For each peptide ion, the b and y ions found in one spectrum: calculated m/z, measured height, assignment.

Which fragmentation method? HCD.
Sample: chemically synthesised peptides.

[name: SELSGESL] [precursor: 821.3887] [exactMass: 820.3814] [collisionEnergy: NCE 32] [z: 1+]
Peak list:
* m/z 132.102 intensiteit 80 "y1"
* m/z 217.082 intensiteit 999 "b2"
* m/z 219.134 intensiteit 360 "y2"
* m/z 330.166 intensiteit 460 "b3"
* m/z 348.177 intensiteit 30 "y3"
* m/z 405.198 intensiteit 40 "y4"
* m/z 417.198 intensiteit 200 "b4"
* m/z 474.219 intensiteit 300 "b5"
* m/z 492.230 intensiteit 120 "y5"
* m/z 603.262 intensiteit 130 "b6"
* m/z 605.314 intensiteit 130 "y6"
* m/z 690.294 intensiteit 60 "b7"
$$$$

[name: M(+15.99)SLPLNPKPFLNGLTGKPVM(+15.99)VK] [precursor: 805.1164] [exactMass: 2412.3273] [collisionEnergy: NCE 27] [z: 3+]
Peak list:
* m/z 147.113 intensiteit 32 "y1"
* m/z 235.075 intensiteit 370 "b2"
* m/z 348.159 intensiteit 467 "b3"
* m/z 438.255 intensiteit 48 "y8++"
* m/z 523.307 intensiteit 48 "y10++"
* m/z 558.296 intensiteit 32 "b5"
* m/z 580.329 intensiteit 16 "y11++"
* m/z 589.338 intensiteit 113 "y5"
* m/z 672.339 intensiteit 48 "b6"
* m/z 758.931 intensiteit 113 "y14++"
* m/z 774.454 intensiteit 81 "y7"
* m/z 822.979 intensiteit 32 "y15++"
* m/z 871.505 intensiteit 322 "y16++"
* m/z 875.502 intensiteit 129 "y8"
* m/z 928.527 intensiteit 97 "y17++"
* m/z 985.069 intensiteit 32 "y18++"
* m/z 1033.595 intensiteit 999 "y19++"
* m/z 1045.607 intensiteit 32 "y10"
* m/z 1090.137 intensiteit 48 "y20++"
* m/z 1133.653 intensiteit 16 "y21++"
* m/z 1159.650 intensiteit 32 "y11"
* m/z 1516.856 intensiteit 48 "y14"
$$$$

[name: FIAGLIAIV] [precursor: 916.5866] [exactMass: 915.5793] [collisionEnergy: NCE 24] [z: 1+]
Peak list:
* m/z 231.170 intensiteit 20 "y2"
* m/z 261.160 intensiteit 20 "b2"
* m/z 332.197 intensiteit 30 "b3"
* m/z 389.218 intensiteit 100 "b4"
* m/z 415.292 intensiteit 40 "y4"
* m/z 502.302 intensiteit 450 "b5"
* m/z 585.397 intensiteit 20 "y6"
* m/z 615.386 intensiteit 460 "b6"
* m/z 656.434 intensiteit 40 "y7"
* m/z 686.424 intensiteit 999 "b7"
* m/z 799.508 intensiteit 470 "b8"
$$$$

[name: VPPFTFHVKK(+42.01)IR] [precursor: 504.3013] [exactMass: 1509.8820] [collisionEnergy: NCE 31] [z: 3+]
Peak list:
* m/z 175.119 intensiteit 80 "y1"
* m/z 197.128 intensiteit 70 "b2"
* m/z 343.240 intensiteit 10 "y5++"
* m/z 411.769 intensiteit 30 "y6++"
* m/z 458.309 intensiteit 50 "y3"
* m/z 485.303 intensiteit 30 "y7++"
* m/z 535.827 intensiteit 110 "y8++"
* m/z 586.404 intensiteit 120 "y4"
* m/z 609.361 intensiteit 150 "y9++"
* m/z 657.888 intensiteit 999 "y10++"
* m/z 685.472 intensiteit 80 "y5"
* m/z 706.414 intensiteit 140 "y11++"
* m/z 822.531 intensiteit 70 "y6"
* m/z 969.599 intensiteit 40 "y7"
* m/z 1070.647 intensiteit 40 "y8"
* m/z 1217.715 intensiteit 10 "y9"
$$$$

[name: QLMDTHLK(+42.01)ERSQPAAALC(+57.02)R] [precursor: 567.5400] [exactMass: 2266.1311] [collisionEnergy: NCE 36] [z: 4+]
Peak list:
* m/z 175.119 intensiteit 180 "y1"
* m/z 242.150 intensiteit 30 "b2"
* m/z 335.150 intensiteit 130 "y2"
* m/z 379.703 intensiteit 70 "y7++"
* m/z 448.234 intensiteit 230 "y3"
* m/z 519.271 intensiteit 320 "y4"
* m/z 560.298 intensiteit 340 "y14+++"
* m/z 565.298 intensiteit 70 "y10++"
* m/z 569.782 intensiteit 40 "b9++"
* m/z 590.308 intensiteit 659 "y5"
* m/z 593.981 intensiteit 260 "y15+++"
* m/z 629.820 intensiteit 160 "y11++"
* m/z 661.345 intensiteit 130 "y6"
* m/z 676.003 intensiteit 200 "y17+++"
* m/z 691.348 intensiteit 80 "b11++"
* m/z 698.347 intensiteit 30 "b18+++"
* m/z 713.698 intensiteit 20 "y18+++"
* m/z 714.872 intensiteit 709 "y12++"
* m/z 758.398 intensiteit 300 "y7"
* m/z 771.414 intensiteit 999 "y13++"
* m/z 839.944 intensiteit 130 "y14++"
* m/z 890.468 intensiteit 70 "y15++"
* m/z 947.981 intensiteit 40 "y16++"
* m/z 973.488 intensiteit 40 "y9"
$$$$

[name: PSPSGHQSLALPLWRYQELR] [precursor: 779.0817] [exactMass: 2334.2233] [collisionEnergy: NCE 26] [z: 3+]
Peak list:
* m/z 185.092 intensiteit 333 "b2"
* m/z 288.203 intensiteit 666 "y2"
* m/z 822.965 intensiteit 333 "y13++"
* m/z 886.994 intensiteit 666 "y14++"
* m/z 984.034 intensiteit 333 "y16++"
* m/z 1024.521 intensiteit 666 "b18++"
* m/z 1076.077 intensiteit 999 "y18++"
$$$$

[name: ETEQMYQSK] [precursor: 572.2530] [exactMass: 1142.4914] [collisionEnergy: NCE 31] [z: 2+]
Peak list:
* m/z 147.113 intensiteit 170 "y1"
* m/z 231.098 intensiteit 200 "b2"
* m/z 234.145 intensiteit 559 "y2"
* m/z 360.140 intensiteit 20 "b3"
* m/z 362.203 intensiteit 420 "y3"
* m/z 392.687 intensiteit 10 "y6++"
* m/z 488.199 intensiteit 20 "b4"
* m/z 525.267 intensiteit 999 "y4"
* m/z 656.307 intensiteit 979 "y5"
* m/z 784.366 intensiteit 450 "y6"
* m/z 913.408 intensiteit 450 "y7"
* m/z 1014.456 intensiteit 60 "y8"
$$$$

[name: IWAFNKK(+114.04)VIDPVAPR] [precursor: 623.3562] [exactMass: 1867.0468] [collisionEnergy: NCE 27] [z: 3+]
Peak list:
* m/z 175.119 intensiteit 30 "y1"
* m/z 270.169 intensiteit 130 "y5++"
* m/z 272.172 intensiteit 310 "y2"
* m/z 300.171 intensiteit 380 "b2"
* m/z 343.209 intensiteit 50 "y3"
* m/z 371.208 intensiteit 120 "b3"
* m/z 442.277 intensiteit 60 "y4"
* m/z 501.780 intensiteit 20 "b7++"
* m/z 539.330 intensiteit 759 "y5"
* m/z 551.314 intensiteit 120 "b8++"
* m/z 607.856 intensiteit 40 "b9++"
* m/z 618.875 intensiteit 60 "y10++"
* m/z 654.357 intensiteit 270 "y6"
* m/z 665.369 intensiteit 60 "b10++"
* m/z 675.896 intensiteit 110 "y11++"
* m/z 749.430 intensiteit 190 "y12++"
* m/z 767.441 intensiteit 260 "y7"
* m/z 784.949 intensiteit 999 "y13++"
* m/z 866.509 intensiteit 80 "y8"
* m/z 877.989 intensiteit 290 "y14++"
* m/z 1101.620 intensiteit 50 "b8"
* m/z 1108.647 intensiteit 50 "y9"
$$$$

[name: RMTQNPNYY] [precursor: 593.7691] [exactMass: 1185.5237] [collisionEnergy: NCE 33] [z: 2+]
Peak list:
* m/z 182.081 intensiteit 140 "y1"
* m/z 288.149 intensiteit 40 "b2"
* m/z 316.153 intensiteit 40 "b5++"
* m/z 345.145 intensiteit 110 "y2"
* m/z 364.679 intensiteit 30 "b6++"
* m/z 389.197 intensiteit 60 "b3"
* m/z 503.232 intensiteit 170 "b8++"
* m/z 517.255 intensiteit 230 "b4"
* m/z 556.240 intensiteit 40 "y4"
* m/z 631.298 intensiteit 999 "b5"
* m/z 728.351 intensiteit 30 "b6"
* m/z 842.394 intensiteit 629 "b7"
* m/z 1005.457 intensiteit 70 "b8"
$$$$

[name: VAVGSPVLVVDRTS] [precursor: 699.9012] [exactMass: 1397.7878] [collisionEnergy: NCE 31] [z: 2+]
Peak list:
* m/z 171.113 intensiteit 450 "b2"
* m/z 270.181 intensiteit 90 "b3"
* m/z 327.203 intensiteit 50 "b4"
* m/z 363.199 intensiteit 90 "y3"
* m/z 414.235 intensiteit 80 "b5"
* m/z 478.226 intensiteit 120 "y4"
* m/z 493.287 intensiteit 240 "y9++"
* m/z 536.803 intensiteit 70 "y10++"
* m/z 577.294 intensiteit 260 "y5"
* m/z 676.362 intensiteit 300 "y6"
* m/z 789.446 intensiteit 300 "y7"
* m/z 888.515 intensiteit 110 "y8"
* m/z 985.568 intensiteit 999 "y9"
* m/z 1072.600 intensiteit 90 "y10"
* m/z 1129.621 intensiteit 460 "y11"
* m/z 1228.690 intensiteit 150 "y12"
$$$$

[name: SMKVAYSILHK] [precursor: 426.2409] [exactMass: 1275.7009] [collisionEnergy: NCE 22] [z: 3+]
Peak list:
* m/z 147.113 intensiteit 100 "y1"
* m/z 219.080 intensiteit 100 "b2"
* m/z 255.674 intensiteit 100 "y4++"
* m/z 284.172 intensiteit 200 "y2"
* m/z 299.190 intensiteit 400 "y5++"
* m/z 380.721 intensiteit 300 "y6++"
* m/z 397.256 intensiteit 699 "y3"
* m/z 446.243 intensiteit 100 "b4"
* m/z 465.774 intensiteit 100 "y8++"
* m/z 510.340 intensiteit 400 "y4"
* m/z 517.280 intensiteit 599 "b5"
* m/z 529.821 intensiteit 999 "y9++"
* m/z 595.342 intensiteit 200 "y10++"
* m/z 597.372 intensiteit 899 "y5"
* m/z 680.344 intensiteit 300 "b6"
* m/z 760.435 intensiteit 100 "y6"
* m/z 767.376 intensiteit 300 "b7"
$$$$

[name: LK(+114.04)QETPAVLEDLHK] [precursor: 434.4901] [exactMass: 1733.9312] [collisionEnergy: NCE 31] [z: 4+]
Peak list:
* m/z 147.113 intensiteit 180 "y1"
* m/z 178.618 intensiteit 30 "b2++"
* m/z 199.132 intensiteit 120 "y3++"
* m/z 242.648 intensiteit 20 "b3++"
* m/z 256.645 intensiteit 40 "y4++"
* m/z 284.172 intensiteit 410 "y2"
* m/z 307.169 intensiteit 50 "b4++"
* m/z 341.194 intensiteit 470 "y9+++"
* m/z 356.229 intensiteit 200 "b2"
* m/z 357.693 intensiteit 120 "b5++"
* m/z 377.708 intensiteit 150 "y6++"
* m/z 397.256 intensiteit 280 "y3"
* m/z 427.243 intensiteit 130 "y7++"
* m/z 462.761 intensiteit 90 "y8++"
* m/z 484.288 intensiteit 270 "b3"
* m/z 511.287 intensiteit 999 "y9++"
* m/z 512.283 intensiteit 460 "y4"
* m/z 561.811 intensiteit 80 "y10++"
* m/z 613.330 intensiteit 350 "b4"
* m/z 626.333 intensiteit 140 "y11++"
* m/z 641.325 intensiteit 659 "y5"
* m/z 714.378 intensiteit 140 "b5"
* m/z 754.409 intensiteit 909 "y6"
* m/z 853.478 intensiteit 579 "y7"
* m/z 882.468 intensiteit 70 "b7"
* m/z 924.515 intensiteit 420 "y8"
* m/z 1021.568 intensiteit 50 "y9"
$$$$

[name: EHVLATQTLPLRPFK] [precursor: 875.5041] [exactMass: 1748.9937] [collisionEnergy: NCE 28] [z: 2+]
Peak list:
* m/z 147.113 intensiteit 146 "y1"
* m/z 267.109 intensiteit 767 "b2"
* m/z 366.177 intensiteit 999 "b3"
* m/z 391.234 intensiteit 122 "y3"
* m/z 479.261 intensiteit 341 "b4"
* m/z 550.298 intensiteit 329 "b5"
* m/z 742.453 intensiteit 97 "y13++"
* m/z 757.472 intensiteit 840 "y6"
* m/z 810.983 intensiteit 219 "y14++"
* m/z 971.604 intensiteit 268 "y8"
* m/z 993.536 intensiteit 134 "b9"
* m/z 1099.662 intensiteit 231 "y9"
* m/z 1200.710 intensiteit 621 "y10"
* m/z 1271.747 intensiteit 719 "y11"
* m/z 1384.831 intensiteit 621 "y12"
* m/z 1483.900 intensiteit 244 "y13"
$$$$